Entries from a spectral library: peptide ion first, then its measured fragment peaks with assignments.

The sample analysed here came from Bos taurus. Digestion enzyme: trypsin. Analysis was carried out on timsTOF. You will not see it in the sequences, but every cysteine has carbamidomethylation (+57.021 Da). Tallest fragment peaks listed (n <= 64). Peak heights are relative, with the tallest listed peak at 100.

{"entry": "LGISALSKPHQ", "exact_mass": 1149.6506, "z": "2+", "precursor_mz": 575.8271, "Mz": [195.109, 235.125, 240.133, 267.126, 285.156, 308.192, 329.181, 351.850, 371.188, 381.186, 384.432, 423.108, 424.258, 435.547, 443.256, 450.247, 452.639, 456.147, 474.220, 487.285, 491.281, 493.846, 494.779, 504.706, 509.278, 519.289, 519.787, 522.766, 526.316, 534.944, 539.326, 540.789, 563.329, 564.321, 579.285, 596.313, 596.457, 634.370, 642.377, 707.170, 709.396, 710.377, 721.402, 741.423, 745.392, 764.432, 780.432, 780.455, 833.426, 834.469, 849.456, 851.439, 867.466, 868.443, 870.863, 977.583, 980.546, 982.544, 986.042, 1003.521, 1037.570, 1149.637], "intensity": [7, 10, 7, 6, 8, 2, 6, 5, 7, 52, 2, 2, 3, 2, 11, 5, 3, 5, 6, 10, 7, 6, 4, 5, 23, 8, 9, 3, 8, 5, 4, 5, 4, 3, 5, 28, 1, 6, 8, 3, 28, 5, 4, 2, 8, 4, 63, 5, 6, 5, 5, 3, 100, 9, 2, 6, 4, 3, 1, 6, 9, 24], "annotation": ["", "", "", "", "", "", "internal GISA", "", "", "y3", "", "", "b5-H2O", "", "", "internal SKPH", "", "", "", "", "", "", "", "", "y4", "y10 2+", "y10 2+ isotope", "", "", "", "", "", "", "", "y5-NH3", "y5", "", "", "b7", "", "y6", "", "", "", "", "", "y7", "", "", "", "y8-H2O", "", "y8", "", "", "", "y9", "", "", "", "y10", ""]}
ID confidence: very high

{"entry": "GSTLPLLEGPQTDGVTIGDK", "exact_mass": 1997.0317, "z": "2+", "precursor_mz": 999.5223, "Mz": [297.152, 320.163, 326.168, 331.196, 342.184, 344.178, 354.140, 354.258, 359.188, 360.138, 399.215, 425.272, 427.215, 428.253, 455.209, 456.251, 460.235, 461.187, 482.297, 484.240, 510.284, 533.291, 546.270, 556.263, 569.327, 574.268, 586.314, 597.314, 654.413, 682.393, 682.411, 689.380, 698.332, 699.383, 725.379, 726.325, 793.446, 802.385, 804.401, 811.450, 813.457, 814.606, 854.425, 870.914, 905.456, 932.405, 954.482, 981.511, 982.972, 990.511, 1013.425, 1130.570, 1187.581, 1187.596, 1188.658, 1196.576, 1274.565, 1313.593, 1316.616, 1317.617, 1424.690, 1429.730, 1639.850, 1998.030], "intensity": [3, 2, 3, 4, 4, 2, 3, 3, 5, 3, 3, 3, 3, 2, 2, 3, 2, 4, 3, 7, 5, 8, 3, 4, 6, 10, 2, 4, 4, 3, 9, 7, 2, 3, 4, 3, 8, 3, 6, 9, 4, 4, 6, 3, 3, 3, 2, 3, 3, 5, 2, 6, 9, 3, 3, 5, 3, 3, 2, 4, 14, 3, 36, 100], "annotation": ["", "", "", "a4", "", "", "", "", "b4", "", "", "internal TLPL", "", "", "", "b5", "", "", "", "", "", "y5", "", "", "b6", "", "", "", "a7", "", "b7", "y7", "", "", "", "", "b8-H2O", "", "y8", "b8", "", "", "", "", "y9", "", "", "", "", "precursor-H2O 2+", "", "y11", "", "y12", "", "", "", "", "y13", "", "", "y14", "y16", "precursor"]}
ID confidence: very high

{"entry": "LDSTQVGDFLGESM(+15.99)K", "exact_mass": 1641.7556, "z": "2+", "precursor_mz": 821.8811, "Mz": [250.165, 298.139, 299.126, 315.164, 317.148, 333.156, 353.215, 372.193, 381.180, 383.171, 397.207, 399.185, 416.215, 417.195, 485.209, 496.187, 503.245, 516.227, 516.241, 527.235, 531.242, 545.254, 554.316, 567.242, 607.345, 612.378, 623.226, 626.306, 628.301, 637.772, 644.323, 677.566, 680.320, 681.815, 690.317, 691.312, 696.578, 697.880, 707.851, 710.791, 734.384, 745.512, 799.429, 804.370, 813.375, 823.894, 828.394, 867.502, 906.445, 935.439, 942.420, 963.439, 999.445, 1000.445, 1034.524, 1060.564, 1064.434, 1076.537, 1088.595, 1098.508, 1226.574, 1357.508, 1412.768, 1642.754], "intensity": [9, 18, 11, 10, 11, 8, 9, 10, 12, 10, 10, 30, 15, 17, 9, 9, 12, 9, 9, 55, 14, 48, 11, 47, 10, 11, 11, 21, 9, 10, 41, 10, 40, 10, 11, 8, 15, 9, 9, 8, 9, 9, 11, 9, 15, 10, 14, 10, 9, 39, 31, 16, 75, 78, 12, 8, 11, 12, 11, 100, 9, 10, 59, 67], "annotation": ["", "b3-H2O", "", "", "", "", "", "", "y3", "", "", "b4-H2O", "internal STQV", "b4", "", "", "y5-CH4SO", "", "", "", "", "b5", "", "y5", "", "", "", "b6-H2O", "", "", "b6", "", "y6", "", "", "", "", "", "", "", "", "", "", "", "precursor-NH3 2+", "", "", "", "", "a9", "y8", "b9", "y9", "y9 isotope", "", "", "", "b10", "", "y10", "y11", "", "", "precursor"]}
ID confidence: very high

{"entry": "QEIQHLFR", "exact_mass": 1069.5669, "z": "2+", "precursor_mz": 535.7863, "Mz": [249.100, 322.187, 326.168, 343.237, 344.163, 351.197, 354.159, 361.205, 364.244, 366.618, 380.207, 390.224, 391.220, 395.019, 396.196, 407.243, 435.270, 437.273, 457.215, 463.265, 480.251, 482.240, 483.225, 484.317, 488.279, 492.295, 512.295, 518.756, 572.325, 574.256, 582.318, 590.308, 591.280, 592.273, 593.305, 609.304, 619.280, 622.332, 631.367, 657.357, 666.350, 682.369, 682.388, 683.358, 687.354, 700.387, 702.416, 710.373, 711.361, 733.368, 753.940, 779.341, 780.924, 787.375, 813.468, 852.241, 878.438, 896.454, 902.537, 903.530, 942.507, 973.561, 1035.536, 1052.549], "intensity": [5, 10, 3, 4, 3, 8, 5, 3, 3, 3, 3, 2, 4, 3, 3, 8, 30, 6, 3, 4, 3, 6, 3, 2, 5, 3, 4, 3, 52, 5, 4, 3, 4, 6, 3, 3, 5, 2, 3, 3, 3, 7, 5, 18, 4, 50, 3, 2, 2, 3, 3, 4, 2, 3, 20, 3, 3, 4, 3, 3, 13, 2, 10, 100], "annotation": ["", "y2", "", "", "", "", "b3-NH3", "", "", "", "", "", "", "", "", "y6 2+", "y3", "", "", "", "", "", "", "", "", "", "", "", "y4", "", "", "", "", "", "", "", "b5-NH3", "", "", "", "", "", "", "y5-NH3", "", "y5", "", "", "", "", "", "", "", "", "y6", "", "b7-H2O", "b7", "", "", "y7", "", "", ""]}
ID confidence: very high